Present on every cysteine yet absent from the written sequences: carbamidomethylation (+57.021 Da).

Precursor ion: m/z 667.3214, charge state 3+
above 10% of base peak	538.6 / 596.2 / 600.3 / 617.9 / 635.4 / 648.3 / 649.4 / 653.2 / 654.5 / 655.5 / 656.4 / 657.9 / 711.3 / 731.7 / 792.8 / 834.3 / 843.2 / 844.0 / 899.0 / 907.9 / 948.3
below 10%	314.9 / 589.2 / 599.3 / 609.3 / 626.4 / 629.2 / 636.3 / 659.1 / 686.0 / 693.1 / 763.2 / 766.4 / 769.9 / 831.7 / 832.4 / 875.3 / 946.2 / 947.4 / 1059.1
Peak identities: {"653.2": "y(5)", "766.4": "y(6)", "711.3": "y(12)++", "792.8": "y(13)++", "843.2": "y(14)++", "907.9": "y(15)++", "314.9": "b(3)", "693.1": "b(6)", "617.9": "b(11)++", "731.7": "b(13)++", "831.7": "b(15)++", "834.3": "y(14)-H2O++", "899.0": "y(15)-H2O++"}
Putative peptide: NAETYNGKLNELDEAYR
Assignment confidence: firm, 99%
PTMs: none
Monoisotopic mass: 1998.9283 Da
Mass error: +7.0 ppm
Explained intensity: 51%
Cleavages seen: 9 of 16
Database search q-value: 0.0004

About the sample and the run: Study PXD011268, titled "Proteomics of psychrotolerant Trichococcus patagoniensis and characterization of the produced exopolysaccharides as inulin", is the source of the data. Origin (species): Trichococcus patagoniensis. Recorded for this sample: strain: DSM 18806T; material: cells; treatment: growth at 0 °C; extract: French press lysate, in-gel tryptic digest; fraction: gel slice b. The digest was prepared with trypsin. Mass spectrometer: LTQ Orbitrap. Fragmentation method: CID. Fragment tolerance: 0.5 m/z.